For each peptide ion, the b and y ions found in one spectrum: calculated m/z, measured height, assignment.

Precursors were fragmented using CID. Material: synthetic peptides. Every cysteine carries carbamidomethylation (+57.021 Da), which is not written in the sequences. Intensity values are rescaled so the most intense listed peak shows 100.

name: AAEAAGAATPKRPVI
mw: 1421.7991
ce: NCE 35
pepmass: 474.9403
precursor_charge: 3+
Mz: [143.081,272.124,328.223,343.161,355.240,405.763,414.198,441.282,476.801,484.324,505.311,540.830,548.299,576.348,613.294,640.870,646.359,676.388,709.472,714.342,810.520,811.394,881.557]
relInt: [3,4,1,4,1,4,5,2,1,1,29,17,1,23,1,100,1,6,1,1,1,1,1]
ann: ["b2","b3","y3","b4","y6^2","y7^2","b5","y8^2","y9^2","y4","y10^2","y11^2","b12^2","y12^2","b8","y13^2","b14^2","y14^2","y6","b9","y7","b10","y8"]

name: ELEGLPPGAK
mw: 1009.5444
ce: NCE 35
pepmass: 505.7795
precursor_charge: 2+
Mz: [147.113,218.150,235.142,243.134,275.171,320.195,372.177,372.224,384.716,429.198,441.258,469.277,542.282,582.361,639.335,639.382,736.388,768.425,793.409,864.446,881.509]
relInt: [1,1,1,3,2,1,4,4,2,1,1,100,12,2,10,10,2,9,1,1,1]
ann: ["y1","y2","y5^2","b2","y3","y7^2","b3","y4","y8^2","b4","y9^2","y5","b5","y6","b6","y7","b7","y8","b8","b9","y9"]

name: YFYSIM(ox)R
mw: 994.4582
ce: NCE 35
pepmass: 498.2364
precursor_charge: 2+
Mz: [175.119,261.639,311.139,322.154,343.171,416.705,435.238,474.202,522.270,561.234,674.318,685.334,821.354,832.402]
relInt: [1,1,60,6,4,2,8,13,35,3,1,100,2,7]
ann: ["y1","y4^2","b2","y2","y5^2","y6^2","y3","b3","y4","b4","b5","y5","b6","y6"]

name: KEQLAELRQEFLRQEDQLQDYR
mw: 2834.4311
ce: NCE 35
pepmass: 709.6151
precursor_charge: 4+
Mz: [227.108,250.147,258.145,291.138,323.522,338.182,347.680,350.187,366.208,386.203,453.209,458.245,469.222,484.780,488.579,499.287,533.744,547.974,570.325,580.616,581.268,590.660,597.773,613.330,623.303,633.674,672.017,675.336,675.823,686.865,694.352,699.367,713.031,714.703,732.365,743.407,752.397,756.045,779.724,795.084,805.900,812.451,822.410,833.426,860.105,870.421,885.487,887.780,903.119,934.450,937.437,950.008,968.552,1007.521,1012.501,1066.480,1069.043,1071.551,1096.611,1128.093,1133.564,1194.539,1225.625,1225.654,1249.635,1350.640,1463.724,1610.792]
relInt: [1,1,1,1,1,46,1,1,1,1,1,1,1,2,1,1,1,1,1,1,1,1,1,2,1,2,6,1,1,1,1,6,1,2,1,2,3,1,6,4,4,1,11,100,18,2,1,1,42,3,1,1,1,5,1,1,1,2,1,3,1,1,1,1,1,1,1,1]
ann: ["y3^2","b4^2","b2","y4^2","b8^3","y2","y5^2","b6^2","b9^3","b3","y3","b11^3","y7^2","b8^2","y11^3","b4","y8^2","b13^3","b5","y13^3","y4","b14^3","y9^2","b10^2","y14^3","b15^3","b16^3","y15^3","y10^2","b11^2","y5","b6","y16^3","b17^3","y11^2","b12^2","b18^3","y17^3","y18^3","b19^3","y12^2","b7","y6","b20^3","y20^3","y13^2","b14^2","b21^3","y21^3","y14^2","y7","b15^2","b8","b16^2","y15^2","y8","y16^2","b17^2","b9","b18^2","y17^2","y9","y19^2","b10","b20^2","y10","y11","y12"]

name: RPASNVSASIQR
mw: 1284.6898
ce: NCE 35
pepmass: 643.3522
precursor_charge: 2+
Mz: [254.161,303.178,325.198,331.185,356.690,392.209,412.230,416.262,435.725,481.257,492.267,503.294,516.775,526.273,556.296,565.302,574.331,625.342,661.363,712.374,760.431,783.411,870.443,874.474,961.506,983.527,1032.543,1111.585,1129.596]
relInt: [5,3,3,1,2,2,3,5,1,1,2,6,1,10,9,22,9,88,19,11,14,21,33,11,20,47,21,76,100]
ann: ["b2","y2","b3","y6^2","b7^2","b8^2","b4","y3","b9^2","y9^2","b10^2","y4","y10^2","b5","b11^2","y11^2","y5","b6","y6","b7","y7","b8","b9","y8","y9","b10","y10","b11","y11"]

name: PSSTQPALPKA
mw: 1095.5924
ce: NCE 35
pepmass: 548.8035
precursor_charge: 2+
Mz: [185.092,218.150,250.166,272.124,315.203,362.721,373.172,413.245,428.287,499.324,500.277,501.230,504.280,596.377,598.283,669.320,724.435,782.404,825.483,879.457,912.515,999.547,1007.552]
relInt: [7,7,1,3,100,1,4,2,11,5,2,41,16,87,3,7,8,85,7,4,29,16,1]
ann: ["b2","y2","y5^2","b3","y3","y7^2","b4","y8^2","y4","y5","y10^2","b5","b10^2","y6","b6","b7","y7","b8","y8","b9","y9","y10","b10"]

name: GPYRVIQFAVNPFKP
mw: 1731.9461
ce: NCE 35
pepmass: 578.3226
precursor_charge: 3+
Mz: [196.121,244.166,287.161,301.668,318.145,343.703,351.203,386.721,391.234,407.732,460.255,474.246,481.266,488.287,516.785,524.285,566.319,573.314,602.330,623.341,630.361,671.867,686.398,701.398,708.411,745.401,772.435,789.943,809.449,814.457,838.470,919.504,961.525,1032.562,1047.562,1131.631,1160.646,1245.674,1342.727,1489.795]
relInt: [1,4,1,1,1,2,2,1,1,8,5,2,8,15,22,3,13,1,13,18,1,4,4,17,1,77,5,2,100,4,1,7,2,3,1,4,1,7,1,1]
ann: ["y3^2","y2","b5^2","y5^2","b3","b6^2","y6^2","y7^2","y3","b7^2","y8^2","b4","b8^2","y4","b9^2","y9^2","b10^2","b5","y5","b11^2","y11^2","b12^2","b6","y6","y12^2","b13^2","y7","y13^2","b14^2","b7","y14^2","y8","b8","b9","y9","b10","y10","b11","b12","b13"]

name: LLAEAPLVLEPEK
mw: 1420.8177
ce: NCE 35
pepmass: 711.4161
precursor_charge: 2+
Mz: [227.175,276.155,298.213,373.208,414.247,427.255,462.774,498.292,502.251,595.345,598.332,615.335,654.874,714.403,807.497,827.487,920.582,924.540,995.577,1049.624,1124.620,1146.677,1195.657,1275.719,1308.741]
relInt: [8,1,6,17,1,7,3,25,24,1,6,15,3,1,10,2,20,100,29,14,14,1,39,1,1]
ann: ["b2","y2","b3","y3","y7^2","b4","y8^2","b5","y4","b6","y11^2","y5","y12^2","y6","b8","y7","b9","y8","y9","b10","y10","b11","y11","b12","y12"]

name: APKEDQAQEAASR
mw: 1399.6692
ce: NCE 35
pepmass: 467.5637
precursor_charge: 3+
Mz: [149.100,167.098,169.097,175.119,202.616,213.621,262.151,267.138,297.192,333.188,366.685,370.682,404.225,426.235,434.712,488.228,533.268,534.751,541.262,552.749,570.270,613.786,616.797,661.326,665.323,669.320,732.363,740.357,860.422,868.416,975.449,997.458,1068.496,1104.492]
relInt: [1,1,2,3,1,1,14,1,3,40,9,24,74,49,1,1,100,42,8,2,6,1,15,35,7,18,5,21,1,5,1,1,1,1]
ann: ["b3^2","y3^2","b2","y1","y4^2","b4^2","y2","y5^2","b3","y3","y7^2","b7^2","y4","b4","b8^2","y9^2","y5","b10^2","b5","y10^2","b11^2","b12^2","y11^2","y6","y12^2","b6","y7","b7","y8","b8","y9","b9","b10","y10"]

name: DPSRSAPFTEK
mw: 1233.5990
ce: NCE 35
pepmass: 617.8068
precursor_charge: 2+
Mz: [213.087,272.130,276.155,300.119,311.166,356.175,377.203,456.220,468.251,480.233,511.767,524.271,543.252,544.754,560.293,614.289,621.324,692.361,711.342,779.393,858.410,935.495,959.458,1022.527,1088.501,1119.579]
relInt: [1,1,1,1,1,1,1,1,1,1,3,1,1,1,100,1,1,1,1,1,1,1,1,1,2,1]
ann: ["b2","b5^2","y2","b3","y5^2","b7^2","y3","b4","y8^2","b9^2","y9^2","y4","b5","b10^2","y10^2","b6","y5","y6","b7","y7","b8","y8","b9","y9","b10","y10"]